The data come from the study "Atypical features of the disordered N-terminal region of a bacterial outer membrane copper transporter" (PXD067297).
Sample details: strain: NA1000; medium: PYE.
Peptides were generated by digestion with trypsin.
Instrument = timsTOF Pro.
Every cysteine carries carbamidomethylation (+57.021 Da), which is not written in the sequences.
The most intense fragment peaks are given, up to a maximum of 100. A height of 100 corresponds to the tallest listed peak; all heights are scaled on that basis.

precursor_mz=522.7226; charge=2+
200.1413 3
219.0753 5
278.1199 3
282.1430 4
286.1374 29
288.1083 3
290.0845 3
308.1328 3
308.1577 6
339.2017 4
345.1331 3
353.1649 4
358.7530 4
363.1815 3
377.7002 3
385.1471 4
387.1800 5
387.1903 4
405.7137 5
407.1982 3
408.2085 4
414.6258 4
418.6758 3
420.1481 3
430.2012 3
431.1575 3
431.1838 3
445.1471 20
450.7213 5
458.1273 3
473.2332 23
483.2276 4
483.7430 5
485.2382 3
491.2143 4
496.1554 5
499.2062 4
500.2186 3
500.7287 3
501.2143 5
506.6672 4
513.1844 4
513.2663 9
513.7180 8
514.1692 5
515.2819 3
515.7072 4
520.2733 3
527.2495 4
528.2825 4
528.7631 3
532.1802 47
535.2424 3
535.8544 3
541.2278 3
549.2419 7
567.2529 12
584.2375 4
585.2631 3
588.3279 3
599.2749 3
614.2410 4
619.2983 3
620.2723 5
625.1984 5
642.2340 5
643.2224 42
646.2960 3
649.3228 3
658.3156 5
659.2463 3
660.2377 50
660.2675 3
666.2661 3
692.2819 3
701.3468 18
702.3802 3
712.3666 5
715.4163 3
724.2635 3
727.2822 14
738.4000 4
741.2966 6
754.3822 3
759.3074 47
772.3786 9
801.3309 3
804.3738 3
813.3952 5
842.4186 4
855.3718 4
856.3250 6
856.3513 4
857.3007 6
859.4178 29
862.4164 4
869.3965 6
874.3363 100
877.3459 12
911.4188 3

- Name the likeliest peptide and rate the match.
  GIDVQSHCE [99%]

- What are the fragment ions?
  286.1374 is b3; 290.0845 is y2-H2O; 445.1471 is y3; 513.1844 is internal QSHC; 513.2663 is b5; 513.7180 is precursor-H2O^2+; 514.1692 is y4-H2O; 532.1802 is y4; 642.2340 is y5-H2O; 643.2224 is y5-NH3; 660.2377 is y5; 741.2966 is y6-H2O; 759.3074 is y6; 856.3250 is y7-H2O; 857.3007 is y7-NH3; 874.3363 is y7

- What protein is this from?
  GTP cyclohydrolase 1 (folE, Q9AAY3), residues 96 to 104.